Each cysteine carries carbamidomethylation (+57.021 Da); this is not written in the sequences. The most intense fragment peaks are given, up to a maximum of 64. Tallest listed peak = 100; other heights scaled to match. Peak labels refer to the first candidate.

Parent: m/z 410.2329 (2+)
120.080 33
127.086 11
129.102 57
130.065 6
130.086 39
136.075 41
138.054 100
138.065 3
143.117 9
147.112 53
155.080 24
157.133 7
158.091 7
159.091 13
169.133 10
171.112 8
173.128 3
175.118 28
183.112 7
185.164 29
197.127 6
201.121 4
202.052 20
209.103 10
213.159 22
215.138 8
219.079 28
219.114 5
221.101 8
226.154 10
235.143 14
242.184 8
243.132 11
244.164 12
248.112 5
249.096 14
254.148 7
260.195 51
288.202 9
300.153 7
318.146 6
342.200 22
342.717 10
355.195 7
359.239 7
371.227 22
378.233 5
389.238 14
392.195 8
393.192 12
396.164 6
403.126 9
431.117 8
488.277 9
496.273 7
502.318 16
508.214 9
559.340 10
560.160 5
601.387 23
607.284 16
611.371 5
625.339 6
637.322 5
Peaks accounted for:
  147.112 y1
  260.195 y2
  389.238 y3
  502.318 y4
  601.387 y5
  219.079 b2
  318.146 b3
  129.102 y1-H2O
  130.086 y1-NH3
  242.184 y2-H2O
  371.227 y3-H2O
  155.080 b2-CH4SO
  254.148 b3-CH4SO
  496.273 b5-CH4SO
  378.233 precursor-CH4SO(2+)
  342.200 internal VLE
Sequences that fit: {"AM(ox)VLELK": 0.99}
Mods: oxidation on M2
Theoretical neutral mass: 818.4572 Da
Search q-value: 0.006
Observed mass: 818.451 Da

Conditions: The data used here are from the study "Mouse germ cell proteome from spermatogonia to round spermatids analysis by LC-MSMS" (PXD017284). Species of origin: Mus musculus. Experimental condition: material: male germ cells; fraction: fraction 2. The digestion used trypsin. How were the spectra acquired? On Q Exactive HF, using HCD.